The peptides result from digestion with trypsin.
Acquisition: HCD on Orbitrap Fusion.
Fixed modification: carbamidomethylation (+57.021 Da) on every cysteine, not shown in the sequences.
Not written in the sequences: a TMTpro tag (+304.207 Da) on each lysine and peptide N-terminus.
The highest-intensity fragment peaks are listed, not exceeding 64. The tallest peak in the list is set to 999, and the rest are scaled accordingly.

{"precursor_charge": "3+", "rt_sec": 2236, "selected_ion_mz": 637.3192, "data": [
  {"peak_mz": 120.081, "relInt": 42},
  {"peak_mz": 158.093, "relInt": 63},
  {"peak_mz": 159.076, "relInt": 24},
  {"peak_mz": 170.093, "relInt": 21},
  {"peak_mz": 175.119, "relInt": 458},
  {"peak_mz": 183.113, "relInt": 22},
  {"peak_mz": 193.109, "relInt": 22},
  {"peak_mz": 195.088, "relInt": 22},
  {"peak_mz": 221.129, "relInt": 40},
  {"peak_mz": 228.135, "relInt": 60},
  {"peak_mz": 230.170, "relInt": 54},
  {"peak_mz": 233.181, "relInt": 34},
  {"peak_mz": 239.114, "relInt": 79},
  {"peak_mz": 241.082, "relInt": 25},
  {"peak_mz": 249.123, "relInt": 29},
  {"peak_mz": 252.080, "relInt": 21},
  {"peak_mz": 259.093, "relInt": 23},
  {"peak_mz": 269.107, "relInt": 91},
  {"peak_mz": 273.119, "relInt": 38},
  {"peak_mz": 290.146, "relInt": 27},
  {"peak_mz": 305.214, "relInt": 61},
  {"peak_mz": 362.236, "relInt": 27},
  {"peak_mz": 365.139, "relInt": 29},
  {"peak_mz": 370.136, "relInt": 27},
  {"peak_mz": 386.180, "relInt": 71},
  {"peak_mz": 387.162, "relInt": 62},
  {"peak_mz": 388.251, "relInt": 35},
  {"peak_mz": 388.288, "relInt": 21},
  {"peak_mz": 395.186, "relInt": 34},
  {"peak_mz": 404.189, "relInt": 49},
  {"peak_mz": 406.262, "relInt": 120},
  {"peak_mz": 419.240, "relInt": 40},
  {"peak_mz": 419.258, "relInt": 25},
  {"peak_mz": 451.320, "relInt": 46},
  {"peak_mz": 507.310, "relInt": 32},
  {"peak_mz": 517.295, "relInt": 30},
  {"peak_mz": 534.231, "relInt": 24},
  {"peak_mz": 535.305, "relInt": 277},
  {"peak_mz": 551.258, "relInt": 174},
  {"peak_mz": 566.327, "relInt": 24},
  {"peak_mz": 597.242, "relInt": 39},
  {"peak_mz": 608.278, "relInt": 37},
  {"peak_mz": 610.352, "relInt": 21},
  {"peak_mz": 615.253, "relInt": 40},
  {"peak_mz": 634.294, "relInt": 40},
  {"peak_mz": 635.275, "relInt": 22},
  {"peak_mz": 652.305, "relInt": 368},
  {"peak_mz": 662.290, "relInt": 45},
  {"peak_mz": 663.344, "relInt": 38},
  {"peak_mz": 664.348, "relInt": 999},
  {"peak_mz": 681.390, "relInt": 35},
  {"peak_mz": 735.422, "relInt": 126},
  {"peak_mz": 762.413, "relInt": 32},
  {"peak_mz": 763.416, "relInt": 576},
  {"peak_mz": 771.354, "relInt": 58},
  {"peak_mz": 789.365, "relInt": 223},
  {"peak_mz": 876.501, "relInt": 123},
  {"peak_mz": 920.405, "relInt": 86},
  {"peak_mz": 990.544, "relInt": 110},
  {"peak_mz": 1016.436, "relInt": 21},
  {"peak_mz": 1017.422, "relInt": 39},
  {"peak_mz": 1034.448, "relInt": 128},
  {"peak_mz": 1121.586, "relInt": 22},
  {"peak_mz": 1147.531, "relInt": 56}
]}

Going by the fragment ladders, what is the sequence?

Precursor at m/z 637.3192 and 3+, hence neutral mass 1908.936 Da.

y ions in order from the C-terminus, measured from water plus a proton (19.018):
y1 175.119: +156.101 = R
y2 290.146: +115.027 = D
y3 404.189: +114.043 = N
y4 551.258: +147.069 = F
y5 652.305: +101.047 = T
y6 789.365: +137.060 = H
y7 920.405: +131.040 = M
y8 1034.448: +114.043 = N
y9 1147.531: +113.083 = L/I
Spacing between the final y ion and MH+: 762.41 = an unresolved gap

b ladder, starting at 1.007 for a proton, read from the N-terminus:
b1 406.262: +405.255 = T with the terminal +304.21
b2 535.305: +129.043 = E
b3 664.348: +129.043 = E
b4 763.416: +99.068 = V
b5 876.501: +113.085 = L/I
b6 990.544: +114.043 = N
b7 1121.586: +131.042 = M

Peptide matched to the spectrum: TEEVINMHTFNDR, computed mass 1908.932 Da. These steps cannot tell L from I.

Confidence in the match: 99%
Matched peaks: {"b3": 664.348, "b4": 763.416, "y1": 175.119, "y5": 652.305, "b2": 535.305, "y6": 789.365, "y4": 551.258, "y8": 1034.448, "a4": 735.422, "b5": 876.501, "b1": 406.262, "b6": 990.544, "int MH": 269.107, "y7": 920.405, "int HT": 239.114, "y3-18": 386.180, "y1-17": 158.093, "y3-17": 387.162, "whole tag": 305.214, "int IN": 228.135, "y6-18": 771.354, "y9": 1147.531, "y3": 404.189, "imm F": 120.081, "y5-18": 634.294, "int TF-28": 221.129, "y8-17": 1017.422, "y2-17": 273.119, "y6^2+": 395.186, "a2": 507.310, "b2-18": 517.295, "int TF": 249.123, "y2": 290.146, "int EE-18": 241.082, "y4-17": 534.231, "int EE": 259.093, "y5-17": 635.275, "b7": 1121.586, "y8-18": 1016.436}